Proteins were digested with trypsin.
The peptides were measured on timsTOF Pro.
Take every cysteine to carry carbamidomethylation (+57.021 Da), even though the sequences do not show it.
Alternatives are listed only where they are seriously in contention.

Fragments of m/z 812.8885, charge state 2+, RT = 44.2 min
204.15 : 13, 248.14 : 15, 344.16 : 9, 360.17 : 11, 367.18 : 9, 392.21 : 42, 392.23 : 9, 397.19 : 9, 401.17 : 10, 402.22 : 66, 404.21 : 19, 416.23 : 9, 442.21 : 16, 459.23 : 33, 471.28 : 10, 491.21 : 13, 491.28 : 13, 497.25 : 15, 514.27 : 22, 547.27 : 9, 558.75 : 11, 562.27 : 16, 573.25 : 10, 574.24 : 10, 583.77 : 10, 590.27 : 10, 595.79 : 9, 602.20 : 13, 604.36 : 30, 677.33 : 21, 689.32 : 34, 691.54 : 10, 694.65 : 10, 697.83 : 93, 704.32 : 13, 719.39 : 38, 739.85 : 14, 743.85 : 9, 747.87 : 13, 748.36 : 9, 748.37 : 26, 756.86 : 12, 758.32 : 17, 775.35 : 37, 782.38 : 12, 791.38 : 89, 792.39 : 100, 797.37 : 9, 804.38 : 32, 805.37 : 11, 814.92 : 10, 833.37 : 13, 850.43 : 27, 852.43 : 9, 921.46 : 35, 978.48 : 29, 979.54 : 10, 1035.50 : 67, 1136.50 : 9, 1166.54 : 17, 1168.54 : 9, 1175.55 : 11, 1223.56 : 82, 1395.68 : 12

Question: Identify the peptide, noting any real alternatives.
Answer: MVK[Carbamyl]GMGGAMDLVSSAK
Est. probability: 0.90

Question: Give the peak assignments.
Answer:
- y4, 392.21
- b3, 402.22
- b4-NH3, 442.21
- b4, 459.23
- y5, 491.28
- b11-H2O^2+, 558.75
- b5-NH3, 573.25
- y12^2+, 583.77
- b5, 590.27
- y6, 604.36
- y14-NH3^2+, 689.32
- y14^2+, 697.83
- b7, 704.32
- y7, 719.39
- b15^2+, 739.85
- b8-NH3, 758.32
- b8, 775.35
- parent-NH3^2+, 804.38
- y8, 850.43
- y9, 921.46
- y10, 978.48
- y11, 1035.50
- y12, 1166.54
- y13, 1223.56

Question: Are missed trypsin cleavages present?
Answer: No missed sites.